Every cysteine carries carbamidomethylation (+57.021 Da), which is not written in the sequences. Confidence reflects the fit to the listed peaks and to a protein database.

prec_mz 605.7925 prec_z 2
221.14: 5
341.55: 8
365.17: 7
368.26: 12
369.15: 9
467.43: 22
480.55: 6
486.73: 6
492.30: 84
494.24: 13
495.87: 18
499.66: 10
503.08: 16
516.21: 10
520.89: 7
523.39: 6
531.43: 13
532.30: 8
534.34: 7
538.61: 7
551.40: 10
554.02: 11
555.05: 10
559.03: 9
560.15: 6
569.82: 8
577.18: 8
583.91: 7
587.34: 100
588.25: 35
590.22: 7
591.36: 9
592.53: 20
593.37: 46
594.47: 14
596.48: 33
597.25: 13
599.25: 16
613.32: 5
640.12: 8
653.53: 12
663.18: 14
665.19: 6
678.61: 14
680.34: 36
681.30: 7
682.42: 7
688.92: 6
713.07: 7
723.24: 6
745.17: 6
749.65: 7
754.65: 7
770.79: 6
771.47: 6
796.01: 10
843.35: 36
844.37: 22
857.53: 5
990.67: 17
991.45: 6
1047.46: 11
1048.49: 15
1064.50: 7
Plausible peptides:
1. YGFYSVEAFK 99%
Molecular formula: C60H79N11O16 | Precursor mass error: -0.1 ppm | Bond coverage: 8 of 9 | Protein: Prolyl endopeptidase (KP509_28G031500, A0A8T2RCL4) | Protein's organism: Ceratopteris richardii | Order taken from the database: A8-F9
Assigned peaks: b(2) = 221.14, y(3) = 365.17, b(3) = 368.26, y(4) = 494.24, y(8)++ = 495.87, b(4) = 531.43, a(5) = 590.22, y(5) = 593.37, y(5) 13C = 594.47, precursor-H2O++ = 596.48, y(6) = 680.34, y(6) 13C = 681.30, y(7) = 843.35, y(7) 13C = 844.37, y(8) = 990.67, y(9) = 1047.46, b(9) = 1064.50

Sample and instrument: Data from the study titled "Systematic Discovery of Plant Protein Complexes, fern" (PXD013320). Material from Ceratopteris richardii was analysed. Conditions of this sample: run type: fraction series; material: frond extract; extract: native extract, size exclusion chromatography. Digestion was done with trypsin. Acquisition was done on Orbitrap Fusion. MS2 resolution: low (0.5 m/z tolerance).